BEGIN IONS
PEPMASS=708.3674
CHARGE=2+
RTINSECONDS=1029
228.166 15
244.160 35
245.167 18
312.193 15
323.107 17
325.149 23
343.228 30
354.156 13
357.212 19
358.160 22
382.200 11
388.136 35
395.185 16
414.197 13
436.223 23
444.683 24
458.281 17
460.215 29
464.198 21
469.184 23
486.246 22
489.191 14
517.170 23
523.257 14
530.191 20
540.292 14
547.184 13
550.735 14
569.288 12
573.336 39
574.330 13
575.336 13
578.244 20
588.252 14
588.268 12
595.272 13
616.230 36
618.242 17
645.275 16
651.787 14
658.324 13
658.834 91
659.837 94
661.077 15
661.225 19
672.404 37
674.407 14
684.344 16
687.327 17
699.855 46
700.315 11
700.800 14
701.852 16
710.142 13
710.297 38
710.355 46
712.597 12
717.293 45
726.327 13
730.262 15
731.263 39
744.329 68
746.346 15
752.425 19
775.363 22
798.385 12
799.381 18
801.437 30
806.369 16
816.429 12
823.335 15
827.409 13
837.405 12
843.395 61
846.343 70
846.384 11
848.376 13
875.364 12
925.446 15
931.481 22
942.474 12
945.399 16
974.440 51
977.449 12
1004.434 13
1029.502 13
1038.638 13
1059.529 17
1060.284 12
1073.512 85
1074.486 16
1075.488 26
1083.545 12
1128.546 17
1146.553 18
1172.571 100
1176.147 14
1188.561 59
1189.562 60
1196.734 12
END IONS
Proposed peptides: {"VKEEEEVMVVPK": 0.99}
Elemental formula: C62H106N14O21S; Theoretical neutral mass: 1414.7378 Da; Error: -12.4 ppm
Peak annotations: 228.166 b2, 244.160 y2, 343.228 y3, 357.212 b3, 486.246 b4, 517.170 int. EEEE, 573.336 y5, 658.834 y11^2, 672.404 y6, 699.855 prec-NH3^2, 726.327 b6-H2O, 744.329 b6, 801.437 y7, 843.395 b7, 974.440 b8, 1059.529 y9, 1073.512 b9, 1172.571 b10, 1188.561 y10, 1189.562 y10 M+1

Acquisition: Sample conditions: organism: Macaca fascicularis; material: sperm. The proteins were cleaved with trypsin. Which instrument? timsTOF Pro.